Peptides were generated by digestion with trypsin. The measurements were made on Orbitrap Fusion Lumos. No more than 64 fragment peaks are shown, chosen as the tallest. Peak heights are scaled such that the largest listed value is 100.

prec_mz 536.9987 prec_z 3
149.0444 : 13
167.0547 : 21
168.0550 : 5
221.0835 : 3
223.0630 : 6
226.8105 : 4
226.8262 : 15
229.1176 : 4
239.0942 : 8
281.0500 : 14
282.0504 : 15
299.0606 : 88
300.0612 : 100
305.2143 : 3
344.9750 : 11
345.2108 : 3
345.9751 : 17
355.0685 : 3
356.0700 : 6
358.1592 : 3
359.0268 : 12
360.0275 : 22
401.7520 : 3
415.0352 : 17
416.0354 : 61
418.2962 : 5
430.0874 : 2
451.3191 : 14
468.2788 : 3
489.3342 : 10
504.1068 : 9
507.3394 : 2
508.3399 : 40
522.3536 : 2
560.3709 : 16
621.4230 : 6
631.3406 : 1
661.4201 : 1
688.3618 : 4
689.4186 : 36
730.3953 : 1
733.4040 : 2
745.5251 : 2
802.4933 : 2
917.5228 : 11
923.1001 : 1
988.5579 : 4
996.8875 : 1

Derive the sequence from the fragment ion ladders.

The precursor at m/z 536.9987, charge 3+, has a neutral mass of 1607.974 Da.

y ions: C-terminus first, starting mass water plus a proton (19.018):
y1 451.3191: +432.3013 = K(+304.21)
y2 508.3399: +57.0208 = G
y3 621.4230: +113.0831 = L/I
MH+ - last y ion: 987.56 = a stretch of undetermined residues

b series (read from the N-terminus; start 1.007, a proton):
b1 418.2962: +417.2889 = L/I with the terminal +304.21
b2 489.3342: +71.0380 = A
b3 560.3709: +71.0367 = A
b4 689.4186: +129.0477 = E
b5 802.4933: +113.0747 = L/I
b6 917.5228: +115.0295 = D
b7 988.5579: +71.0351 = A
Gap between the last b ion and the whole peptide (MH+, less water): 602.41 = a stretch of undetermined residues

For the matched peptide, [+304.2071]-LAAELDALGK[+304.2071], the calculated mass is 1607.974 Da. These steps cannot tell L from I.

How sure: 99%
Fragment matches:
mz,ion
305.21,whole tag
358.16,internal-ELD
418.30,b1
451.32,y1
489.33,b2
508.34,y2
560.37,b3
621.42,y3
661.42,a4
689.42,b4
802.49,b5
917.52,b6
988.56,b7